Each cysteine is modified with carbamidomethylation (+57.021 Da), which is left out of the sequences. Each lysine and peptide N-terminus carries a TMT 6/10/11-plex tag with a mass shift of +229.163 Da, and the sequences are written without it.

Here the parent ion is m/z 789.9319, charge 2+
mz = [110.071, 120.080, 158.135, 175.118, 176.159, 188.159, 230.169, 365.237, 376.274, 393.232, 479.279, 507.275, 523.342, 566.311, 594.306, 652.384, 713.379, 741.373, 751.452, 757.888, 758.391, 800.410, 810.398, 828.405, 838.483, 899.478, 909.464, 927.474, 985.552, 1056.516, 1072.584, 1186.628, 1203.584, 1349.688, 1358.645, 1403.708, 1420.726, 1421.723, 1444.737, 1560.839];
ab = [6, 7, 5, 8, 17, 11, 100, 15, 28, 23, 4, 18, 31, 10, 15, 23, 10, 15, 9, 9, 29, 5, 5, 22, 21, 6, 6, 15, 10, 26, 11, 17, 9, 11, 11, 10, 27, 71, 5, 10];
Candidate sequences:
* YNSFSVEFK, 99%
Modified residues: only the fixed ones; Chemical formula: C69[13C]8H113N13[15N]2O20; Theoretical neutral mass: 1577.8495 Da; Precursor error: -0.2 ppm; Share of listed intensity explained: 67%; Cleavages seen: 8 of 8; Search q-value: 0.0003; Taxon: Nematostella vectensis; Precursor neutral mass: 1577.849 Da; Order taken from the database: none
Annotated peaks:
m/z 376.274: y1 +K
m/z 523.342: y2 +F
m/z 652.384: y3 +E
m/z 751.452: y4 +V
m/z 838.483: y5 +S
m/z 985.552: y6 +F
m/z 1072.584: y7 +S
m/z 1186.628: y8 +N
m/z 393.232: b1 +Y
m/z 507.275: b2 +N
m/z 594.306: b3 +S
m/z 741.373: b4 +F
m/z 828.405: b5 +S
m/z 927.474: b6 +V
m/z 1056.516: b7 +E
m/z 1203.584: b8 +F
m/z 810.398: b5-H2O
m/z 909.464: b6-H2O
m/z 365.237: a1
m/z 479.279: a2
m/z 566.311: a3
m/z 713.379: a4
m/z 800.410: a5
m/z 899.478: a6
m/z 120.080: immonium F
m/z 230.169: tag ion

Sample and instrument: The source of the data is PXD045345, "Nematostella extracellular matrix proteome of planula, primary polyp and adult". The biological source of the sample is Nematostella vectensis. Sample details: material: decellularized mesoglea (extracellular matrix). Digestion protease: trypsin. For these measurements the instrument was Q Exactive.